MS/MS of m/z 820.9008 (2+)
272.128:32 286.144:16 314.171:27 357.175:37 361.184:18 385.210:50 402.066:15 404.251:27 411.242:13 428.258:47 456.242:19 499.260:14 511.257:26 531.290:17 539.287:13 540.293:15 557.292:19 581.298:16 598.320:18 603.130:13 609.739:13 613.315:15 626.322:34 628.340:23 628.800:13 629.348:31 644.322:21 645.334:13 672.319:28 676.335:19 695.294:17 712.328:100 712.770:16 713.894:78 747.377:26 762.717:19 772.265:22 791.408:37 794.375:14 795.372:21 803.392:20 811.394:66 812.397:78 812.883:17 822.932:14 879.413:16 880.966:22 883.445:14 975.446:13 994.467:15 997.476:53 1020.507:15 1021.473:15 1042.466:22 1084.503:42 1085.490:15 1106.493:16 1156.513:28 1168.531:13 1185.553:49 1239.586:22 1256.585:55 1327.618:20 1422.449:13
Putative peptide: VDGLATSWVNSSNYK
Estimated confidence: 0.99
Runners-up: none
Mods: none | Error: +1.7 ppm | Intensity explained: 48% | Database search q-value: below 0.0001 | Protein match: CLIP-associating protein 1 (CLASP1, Q7Z460) | Species: Homo sapiens | Specificity: one end was not made by the enzyme | Order not shown by the fragments: V1-G3, N10-S11, S12-K15
Assigned peaks:
* 272.128 = b3
* 357.175 = int. DGLA
* 385.210 = b4
* 456.242 = b5
* 511.257 = y4
* 539.287 = b6-H2O
* 557.292 = b6
* 626.322 = b7-H2O
* 628.800 = y11(2+)
* 644.322 = b7
* 676.335 = y12-H2O(2+)
* 695.294 = y6-NH3
* 712.328 = y6
* 794.375 = y7-NH3
* 811.394 = y7
* 812.397 = prec-NH3(2+)
* 997.476 = y8
* 1084.503 = y9
* 1168.531 = y10-NH3
* 1185.553 = y10
* 1239.586 = y11-NH3
* 1256.585 = y11

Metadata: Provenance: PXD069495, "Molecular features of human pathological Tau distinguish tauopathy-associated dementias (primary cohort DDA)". Organism(s): Homo sapiens. Sample details: material: cerebral cortex; clinical group: Alzheimer disease; extract: sarkosyl-insoluble fraction. Digestion was done with trypsin. Acquired on timsTOF Pro.